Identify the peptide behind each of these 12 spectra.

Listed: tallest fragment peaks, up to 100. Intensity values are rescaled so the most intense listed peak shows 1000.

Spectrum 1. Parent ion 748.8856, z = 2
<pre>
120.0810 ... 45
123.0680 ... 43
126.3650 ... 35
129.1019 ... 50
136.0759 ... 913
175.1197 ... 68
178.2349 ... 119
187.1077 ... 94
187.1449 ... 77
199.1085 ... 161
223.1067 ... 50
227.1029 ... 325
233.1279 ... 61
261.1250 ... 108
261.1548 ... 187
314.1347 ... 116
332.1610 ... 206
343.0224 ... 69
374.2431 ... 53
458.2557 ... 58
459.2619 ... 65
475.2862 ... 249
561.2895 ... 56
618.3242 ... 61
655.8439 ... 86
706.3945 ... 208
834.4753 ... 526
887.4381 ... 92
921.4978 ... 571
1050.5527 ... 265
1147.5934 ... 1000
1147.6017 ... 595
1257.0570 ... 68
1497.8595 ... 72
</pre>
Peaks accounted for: 129.1019 y1-H2O, 136.0759 Y immonium, 187.1077 b2, 199.1085 int PE-CO, 227.1029 int PE, 233.1279 int YP-CO, 261.1250 int YP, 261.1548 y2, 314.1347 int PES, 332.1610 b3-H2O, 374.2431 y3, 458.2557 y4-NH3, 475.2862 y4, 655.8439 y11²⁺, 834.4753 y7, 921.4978 y8, 1050.5527 y9, 1147.6017 y10
Shortlist:
- VSYPESPYVTLNK: 99%

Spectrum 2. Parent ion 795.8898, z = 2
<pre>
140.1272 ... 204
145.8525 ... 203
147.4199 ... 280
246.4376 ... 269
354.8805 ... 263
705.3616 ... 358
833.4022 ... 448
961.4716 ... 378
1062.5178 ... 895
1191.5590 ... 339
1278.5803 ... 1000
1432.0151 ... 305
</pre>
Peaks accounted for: 705.3616 y6, 833.4022 y7, 961.4716 y8, 1062.5178 y9, 1191.5590 y10, 1278.5803 y11
Shortlist:
- LAQSETQQLDTSNR: 90%

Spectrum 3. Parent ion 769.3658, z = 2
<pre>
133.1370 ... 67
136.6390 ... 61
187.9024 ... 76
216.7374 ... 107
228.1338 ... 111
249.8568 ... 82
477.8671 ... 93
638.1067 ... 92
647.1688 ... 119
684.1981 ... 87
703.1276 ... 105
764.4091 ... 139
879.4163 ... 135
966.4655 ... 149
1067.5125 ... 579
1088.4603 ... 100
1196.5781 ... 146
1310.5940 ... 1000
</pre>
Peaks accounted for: 228.1338 b2, 764.4091 y7, 966.4655 y9, 1067.5125 y10, 1310.5940 y12
Shortlist:
- VQDQTSDAQTAAFR: 90%

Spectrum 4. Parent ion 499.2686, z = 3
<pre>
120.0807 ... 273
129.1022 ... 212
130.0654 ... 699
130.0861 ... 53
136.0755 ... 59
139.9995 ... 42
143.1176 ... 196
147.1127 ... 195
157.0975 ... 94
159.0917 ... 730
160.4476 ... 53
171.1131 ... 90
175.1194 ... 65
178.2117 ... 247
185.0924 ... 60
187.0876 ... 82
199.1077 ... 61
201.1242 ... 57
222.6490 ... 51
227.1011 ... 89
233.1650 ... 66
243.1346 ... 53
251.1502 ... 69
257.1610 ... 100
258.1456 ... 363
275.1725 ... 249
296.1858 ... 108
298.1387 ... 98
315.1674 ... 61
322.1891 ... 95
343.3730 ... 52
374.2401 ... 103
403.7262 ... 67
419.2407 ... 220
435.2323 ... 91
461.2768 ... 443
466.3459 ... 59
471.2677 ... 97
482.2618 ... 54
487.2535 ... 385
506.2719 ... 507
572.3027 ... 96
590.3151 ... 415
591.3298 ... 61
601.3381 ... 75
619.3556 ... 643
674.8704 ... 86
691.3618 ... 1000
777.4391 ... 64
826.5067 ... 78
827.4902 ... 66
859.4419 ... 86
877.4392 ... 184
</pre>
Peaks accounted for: 129.1022 y1-H2O, 130.0861 y1-NH3, 147.1127 y1, 157.0975 a2, 159.0917 W immonium, 185.0924 b2, 251.1502 int LH, 257.1610 y2-H2O, 258.1456 y2-NH3, 275.1725 y2, 315.1674 int SVQ, 322.1891 int LHA, 374.2401 y3, 419.2407 int PLHA, 435.2323 b4, 461.2768 y4, 487.2535 y8-NH3²⁺, 506.2719 b5, 572.3027 y5-H2O, 590.3151 y5, 619.3556 b6, 691.3618 y6, 877.4392 y7
Shortlist:
- SPLHALWTESVQK: 99%

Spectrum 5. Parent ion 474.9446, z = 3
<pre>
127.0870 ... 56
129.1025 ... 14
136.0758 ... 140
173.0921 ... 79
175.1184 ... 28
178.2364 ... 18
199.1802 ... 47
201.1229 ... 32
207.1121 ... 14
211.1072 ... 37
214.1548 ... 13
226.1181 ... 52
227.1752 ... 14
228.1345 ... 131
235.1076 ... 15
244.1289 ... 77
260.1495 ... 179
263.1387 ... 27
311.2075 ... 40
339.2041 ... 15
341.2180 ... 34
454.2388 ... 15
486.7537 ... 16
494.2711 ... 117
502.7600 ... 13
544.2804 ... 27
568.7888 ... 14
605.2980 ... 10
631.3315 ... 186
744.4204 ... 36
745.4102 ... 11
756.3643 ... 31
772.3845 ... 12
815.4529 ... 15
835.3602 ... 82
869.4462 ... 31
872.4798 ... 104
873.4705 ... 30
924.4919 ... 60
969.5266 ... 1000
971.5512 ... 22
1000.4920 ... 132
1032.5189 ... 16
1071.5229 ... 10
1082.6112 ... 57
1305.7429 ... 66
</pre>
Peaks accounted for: 136.0758 Y immonium, 175.1184 y1, 199.1802 int II-CO, 211.1072 b2-NH3, 226.1181 int PGA, 227.1752 int II, 228.1345 b2, 263.1387 int YV, 339.2041 int IPGA, 341.2180 b3, 494.2711 y4, 631.3315 y5, 744.4204 y6, 815.4529 y7, 872.4798 y8, 969.5266 y9, 1082.6112 y10
Shortlist:
- VQIIPGAIHGYVR: 99%

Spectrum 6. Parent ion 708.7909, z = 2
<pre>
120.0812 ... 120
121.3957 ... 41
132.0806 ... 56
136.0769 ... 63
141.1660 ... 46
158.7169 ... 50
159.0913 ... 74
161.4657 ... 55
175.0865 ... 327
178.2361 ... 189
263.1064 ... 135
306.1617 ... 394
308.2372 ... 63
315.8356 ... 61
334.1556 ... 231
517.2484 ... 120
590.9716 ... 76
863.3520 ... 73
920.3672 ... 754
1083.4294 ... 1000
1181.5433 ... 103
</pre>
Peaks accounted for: 120.0812 F immonium, 136.0769 Y immonium, 159.0913 W immonium, 306.1617 a2, 334.1556 b2, 517.2484 y5, 863.3520 y8, 920.3672 y9, 1083.4294 y10
Shortlist:
- FWYGGC(cam)EGNGNR: 90%

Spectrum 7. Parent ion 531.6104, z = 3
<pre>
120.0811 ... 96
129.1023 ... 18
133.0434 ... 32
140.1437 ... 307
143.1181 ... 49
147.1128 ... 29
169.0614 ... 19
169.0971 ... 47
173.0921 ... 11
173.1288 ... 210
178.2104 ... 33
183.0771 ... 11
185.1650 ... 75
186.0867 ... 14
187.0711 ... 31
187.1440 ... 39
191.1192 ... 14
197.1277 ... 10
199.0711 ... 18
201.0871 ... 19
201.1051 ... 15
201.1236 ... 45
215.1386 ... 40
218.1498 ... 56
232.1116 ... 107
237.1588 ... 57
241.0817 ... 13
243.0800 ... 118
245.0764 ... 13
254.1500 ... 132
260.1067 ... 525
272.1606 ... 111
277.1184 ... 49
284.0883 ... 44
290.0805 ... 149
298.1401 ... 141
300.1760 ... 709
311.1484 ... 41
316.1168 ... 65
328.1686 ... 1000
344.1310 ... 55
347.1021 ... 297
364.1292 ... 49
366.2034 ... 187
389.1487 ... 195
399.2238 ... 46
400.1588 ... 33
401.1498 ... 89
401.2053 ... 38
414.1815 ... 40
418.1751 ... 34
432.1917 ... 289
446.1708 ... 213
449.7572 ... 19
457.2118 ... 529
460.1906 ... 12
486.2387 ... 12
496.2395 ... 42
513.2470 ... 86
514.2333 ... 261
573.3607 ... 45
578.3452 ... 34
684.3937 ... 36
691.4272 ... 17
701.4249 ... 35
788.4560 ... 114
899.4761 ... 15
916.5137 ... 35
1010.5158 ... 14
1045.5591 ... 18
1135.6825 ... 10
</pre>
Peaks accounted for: 120.0811 F immonium, 129.1023 y1-H2O, 147.1128 y1, 173.1288 a2, 201.1236 b2, 218.1498 y2, 401.2053 b4, 449.7572 y8-H2O²⁺, 573.3607 y5, 684.3937 y6-NH3, 701.4249 y6, 788.4560 y7, 899.4761 y8-NH3, 916.5137 y8, 1045.5591 y9
Shortlist:
- SIEAFEQSQELIAK: 90%

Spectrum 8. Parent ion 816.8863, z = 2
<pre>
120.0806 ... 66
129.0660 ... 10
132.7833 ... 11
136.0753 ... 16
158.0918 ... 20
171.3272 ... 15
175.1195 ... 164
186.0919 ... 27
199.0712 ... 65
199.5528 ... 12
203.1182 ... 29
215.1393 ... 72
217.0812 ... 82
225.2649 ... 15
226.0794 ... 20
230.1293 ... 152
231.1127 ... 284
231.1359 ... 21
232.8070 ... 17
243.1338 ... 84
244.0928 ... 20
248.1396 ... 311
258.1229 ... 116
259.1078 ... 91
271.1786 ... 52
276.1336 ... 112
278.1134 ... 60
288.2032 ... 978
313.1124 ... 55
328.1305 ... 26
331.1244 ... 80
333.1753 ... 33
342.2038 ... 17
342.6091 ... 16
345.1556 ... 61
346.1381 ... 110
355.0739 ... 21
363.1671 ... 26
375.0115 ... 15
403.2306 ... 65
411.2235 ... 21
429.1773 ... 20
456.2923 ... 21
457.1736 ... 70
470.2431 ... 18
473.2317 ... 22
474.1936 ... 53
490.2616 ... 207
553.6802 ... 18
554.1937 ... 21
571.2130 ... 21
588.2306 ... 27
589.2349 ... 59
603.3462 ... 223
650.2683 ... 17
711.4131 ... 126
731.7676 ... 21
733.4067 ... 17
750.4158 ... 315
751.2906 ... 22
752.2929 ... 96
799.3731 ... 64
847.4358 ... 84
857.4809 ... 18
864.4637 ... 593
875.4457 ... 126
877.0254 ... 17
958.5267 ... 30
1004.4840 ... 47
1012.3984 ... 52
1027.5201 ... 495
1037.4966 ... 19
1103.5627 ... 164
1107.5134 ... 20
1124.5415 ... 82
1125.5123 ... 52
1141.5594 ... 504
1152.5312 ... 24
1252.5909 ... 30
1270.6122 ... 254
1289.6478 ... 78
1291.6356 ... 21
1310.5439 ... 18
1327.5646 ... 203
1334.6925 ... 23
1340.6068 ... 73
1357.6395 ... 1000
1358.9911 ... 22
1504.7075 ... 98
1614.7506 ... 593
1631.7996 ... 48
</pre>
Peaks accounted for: 120.0806 F immonium, 136.0753 Y immonium, 158.0918 y1-NH3, 175.1195 y1, 199.0712 int SE-H2O, 217.0812 int SE, 244.0928 int EN, 248.1396 a2, 258.1229 b2-H2O, 259.1078 b2-NH3, 271.1786 y2-NH3, 276.1336 b2, 278.1134 int NY, 288.2032 y2, 313.1124 int SEN-H2O, 331.1244 int SEN, 345.1556 b3-H2O, 346.1381 b3-NH3, 363.1671 b3, 403.2306 y3, 473.2317 y4-NH3, 474.1936 b4-H2O, 490.2616 y4, 603.3462 y5, 750.4158 y6, 752.2929 b6-NH3, 847.4358 y7-NH3, 864.4637 y7, 1027.5201 y8, 1124.5415 y9-NH3, 1141.5594 y9, 1252.5909 y10-H2O, 1270.6122 y10, 1327.5646 b11-H2O, 1340.6068 y11-NH3, 1357.6395 y11, 1504.7075 y12
Shortlist:
- QFSENYNFLSDIR: 99%

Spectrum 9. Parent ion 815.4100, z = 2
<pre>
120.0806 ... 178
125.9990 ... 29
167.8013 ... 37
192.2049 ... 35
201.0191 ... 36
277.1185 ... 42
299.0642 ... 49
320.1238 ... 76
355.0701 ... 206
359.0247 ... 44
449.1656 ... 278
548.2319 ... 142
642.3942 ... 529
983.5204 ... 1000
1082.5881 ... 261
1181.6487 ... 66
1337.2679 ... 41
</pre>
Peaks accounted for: 120.0806 F immonium, 277.1185 int FE, 320.1238 b3, 449.1656 b4, 548.2319 b5, 642.3942 y5, 983.5204 y8, 1082.5881 y9, 1181.6487 y10
Shortlist:
- DGFEVVPEDPELKR: 90%

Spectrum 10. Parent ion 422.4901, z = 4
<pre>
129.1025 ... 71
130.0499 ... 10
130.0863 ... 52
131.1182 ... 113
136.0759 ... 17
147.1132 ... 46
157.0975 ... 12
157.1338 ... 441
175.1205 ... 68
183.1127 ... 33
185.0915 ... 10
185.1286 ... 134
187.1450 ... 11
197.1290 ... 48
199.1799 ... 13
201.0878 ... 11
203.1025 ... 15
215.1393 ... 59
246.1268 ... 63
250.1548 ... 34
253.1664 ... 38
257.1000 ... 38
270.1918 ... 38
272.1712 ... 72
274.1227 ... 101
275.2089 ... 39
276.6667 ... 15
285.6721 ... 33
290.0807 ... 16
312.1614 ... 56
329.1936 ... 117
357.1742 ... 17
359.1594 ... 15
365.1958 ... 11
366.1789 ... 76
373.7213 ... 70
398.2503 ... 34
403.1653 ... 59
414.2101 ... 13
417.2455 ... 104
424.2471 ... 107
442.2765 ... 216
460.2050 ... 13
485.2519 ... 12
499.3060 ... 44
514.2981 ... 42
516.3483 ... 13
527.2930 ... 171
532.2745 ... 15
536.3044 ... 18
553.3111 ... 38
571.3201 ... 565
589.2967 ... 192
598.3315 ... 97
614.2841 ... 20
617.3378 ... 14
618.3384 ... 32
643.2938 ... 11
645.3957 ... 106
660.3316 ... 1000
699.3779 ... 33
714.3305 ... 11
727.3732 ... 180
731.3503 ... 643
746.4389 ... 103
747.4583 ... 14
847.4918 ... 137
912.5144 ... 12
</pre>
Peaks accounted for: 129.1025 y1-H2O, 130.0863 y1-NH3, 147.1132 y1, 253.1664 b2-NH3, 270.1918 b2, 275.2089 y2, 373.7213 y6²⁺, 398.2503 b3, 414.2101 int RQE, 424.2471 y7²⁺, 460.2050 int TTEQ, 516.3483 y4, 527.2930 b4, 536.3044 y9-H2O²⁺, 598.3315 b5, 645.3957 y5, 699.3779 a6, 727.3732 b6, 746.4389 y6, 847.4918 y7
Shortlist:
- IRQEAEITTEQIKK: 99%

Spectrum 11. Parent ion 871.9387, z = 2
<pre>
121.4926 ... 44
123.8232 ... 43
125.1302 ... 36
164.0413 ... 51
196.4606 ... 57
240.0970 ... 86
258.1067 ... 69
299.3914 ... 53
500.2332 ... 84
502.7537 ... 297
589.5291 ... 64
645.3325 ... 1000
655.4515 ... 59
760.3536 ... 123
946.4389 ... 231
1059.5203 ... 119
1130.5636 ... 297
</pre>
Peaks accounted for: 240.0970 int EQ-H2O, 258.1067 int EQ, 500.2332 b4, 645.3325 y6, 760.3536 y7, 946.4389 y8, 1059.5203 y9, 1130.5636 y10
Shortlist:
- LEQEIALWDPSTNAR: 90%

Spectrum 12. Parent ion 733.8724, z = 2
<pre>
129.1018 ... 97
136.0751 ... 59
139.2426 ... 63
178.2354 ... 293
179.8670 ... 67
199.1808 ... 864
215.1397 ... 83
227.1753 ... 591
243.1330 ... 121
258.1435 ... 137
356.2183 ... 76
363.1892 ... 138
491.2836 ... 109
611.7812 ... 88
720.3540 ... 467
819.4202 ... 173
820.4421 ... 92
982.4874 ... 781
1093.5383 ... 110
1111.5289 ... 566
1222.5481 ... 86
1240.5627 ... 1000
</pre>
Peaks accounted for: 129.1018 y1-H2O, 136.0751 Y immonium, 199.1808 a2, 215.1397 int LE-CO, 227.1753 b2, 243.1330 int LE, 258.1435 y2-H2O, 356.2183 b3, 363.1892 y3, 491.2836 y4, 611.7812 y10-H2O²⁺, 720.3540 y6, 819.4202 y7, 982.4874 y8, 1111.5289 y9, 1240.5627 y10
Shortlist:
- LLEEYVNDKSEK: 99%

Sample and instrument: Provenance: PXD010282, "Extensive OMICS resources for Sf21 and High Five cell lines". The study's record names Spodoptera frugiperda and Trichoplusia ni. The peptides result from digestion with trypsin. Fragment peaks have been charge-reduced to 1+ wherever their charge could be determined.